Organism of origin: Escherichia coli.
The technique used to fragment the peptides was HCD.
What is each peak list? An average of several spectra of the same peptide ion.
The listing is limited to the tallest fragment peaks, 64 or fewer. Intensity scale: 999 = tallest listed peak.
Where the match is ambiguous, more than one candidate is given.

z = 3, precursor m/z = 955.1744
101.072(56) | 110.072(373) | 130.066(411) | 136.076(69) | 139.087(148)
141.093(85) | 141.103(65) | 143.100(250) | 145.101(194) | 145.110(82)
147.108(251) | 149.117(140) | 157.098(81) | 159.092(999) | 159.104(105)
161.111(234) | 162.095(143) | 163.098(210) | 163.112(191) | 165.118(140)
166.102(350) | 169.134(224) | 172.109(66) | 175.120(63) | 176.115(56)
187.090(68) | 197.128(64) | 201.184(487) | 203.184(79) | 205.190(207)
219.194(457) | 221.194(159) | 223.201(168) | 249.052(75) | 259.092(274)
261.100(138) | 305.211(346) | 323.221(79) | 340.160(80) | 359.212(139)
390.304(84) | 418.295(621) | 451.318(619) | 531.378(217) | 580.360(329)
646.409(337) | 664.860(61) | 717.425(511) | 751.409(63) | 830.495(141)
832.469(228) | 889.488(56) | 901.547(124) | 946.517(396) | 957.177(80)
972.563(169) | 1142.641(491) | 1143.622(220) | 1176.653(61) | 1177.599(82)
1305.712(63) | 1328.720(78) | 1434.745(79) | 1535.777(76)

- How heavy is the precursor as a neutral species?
  That works out to 2862.501 Da: (m/z − 1.00728) × 3.

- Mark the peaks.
  immonium W 159.092, b1 418.295, y1 451.318, b4 717.425, b9 1142.641, b7 946.517, immonium H 110.072, intact tag 305.211, b3 646.409, y2 580.360, EE internal 259.092, b5 832.469, PV-CO internal 169.134, b2 531.378, y6 972.563, y4 830.495, y3(2+) 359.212, y5 901.547, a1 390.304, y10 1434.745, b10 1328.720, y11 1535.777, PV internal 197.128, y9 1305.712, y8 1176.653, b6 889.488

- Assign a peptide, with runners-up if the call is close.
  (itraq8)-LIDAN(deam)GGPVWTEEGFAALHEK(itraq8), probability 99%

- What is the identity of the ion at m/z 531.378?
  The peak at m/z 531.378 is assigned to b2, which represents the first 2 residues (LI), charge 1+.